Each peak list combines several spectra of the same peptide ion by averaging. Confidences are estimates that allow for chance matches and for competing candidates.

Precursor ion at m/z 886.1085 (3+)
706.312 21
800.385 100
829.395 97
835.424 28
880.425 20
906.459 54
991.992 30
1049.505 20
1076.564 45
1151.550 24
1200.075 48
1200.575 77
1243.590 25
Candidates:
* AVSPGFDPDVHLDMVGIANQTTMLK	0.90
Mods: none
Matched intensity: 97%
Bond coverage: 8 of 24
Residues whose order the peaks leave open: A1-V2, G5-F6, P8-V15, G16-I17, N19-K25
Annotation:
  800.385 y22+++
  829.395 y23+++
  1200.575 y22++ isotope
  906.459 y8
  1200.075 y22++
  1076.564 y10
  991.992 y18++
  835.424 y7
  1243.590 y23++
  1151.550 y21++
  880.425 precursor-NH3+++
  1049.505 y19++

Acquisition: Sample origin: Zea mays. Fragmentation was done with CID.